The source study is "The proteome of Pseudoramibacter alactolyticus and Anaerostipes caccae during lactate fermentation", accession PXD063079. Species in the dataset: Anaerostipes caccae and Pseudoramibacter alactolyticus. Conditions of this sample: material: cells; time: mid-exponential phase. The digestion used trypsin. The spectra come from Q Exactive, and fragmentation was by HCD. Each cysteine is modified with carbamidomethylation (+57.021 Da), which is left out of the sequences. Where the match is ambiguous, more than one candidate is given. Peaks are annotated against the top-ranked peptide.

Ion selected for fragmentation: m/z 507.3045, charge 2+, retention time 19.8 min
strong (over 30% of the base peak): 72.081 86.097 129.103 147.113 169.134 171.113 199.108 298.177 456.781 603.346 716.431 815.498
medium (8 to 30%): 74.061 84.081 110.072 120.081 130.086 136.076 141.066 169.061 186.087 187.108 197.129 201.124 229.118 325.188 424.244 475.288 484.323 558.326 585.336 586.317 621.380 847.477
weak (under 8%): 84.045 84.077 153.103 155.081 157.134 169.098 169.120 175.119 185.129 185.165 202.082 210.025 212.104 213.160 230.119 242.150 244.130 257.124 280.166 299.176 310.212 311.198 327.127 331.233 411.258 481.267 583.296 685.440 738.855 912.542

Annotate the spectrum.
147.113: y(1), 331.233: y(3), 475.288: y(5), 603.346: y(6), 716.431: y(7), 815.498: y(8), 912.542: y(9), 456.781: y(9)++, 199.108: b(2), 298.177: b(3), 411.258: b(4), 129.103: y(1)-H2O, 130.086: y(1)-NH3, 585.336: y(6)-H2O, 586.317: y(6)-NH3, 280.166: b(3)-H2O, 74.061: a(1), 171.113: a(2), 157.134: internal-AL-CO, 169.134: internal-PV-CO, 185.129: internal-AL, 185.165: internal-VI-CO, 186.087: internal-QG, 197.129: internal-PV, 213.160: internal-VI, 242.150: internal-IQ, 310.212: internal-PVI, 72.081: imm(V), 84.045: imm(Q-NH3), 84.081: imm(K-NH3), 86.097: imm(L/I)

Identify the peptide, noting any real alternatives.
#1 TPVIQGSALK - near certain

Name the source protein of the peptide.
Elongation factor Tu (tuf, B0MHF0, Anaerostipes caccae), residues 169 to 178.

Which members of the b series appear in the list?
b2, b3 and b4.

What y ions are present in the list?
y1, y3, y5, y6, y7, y8 and y9.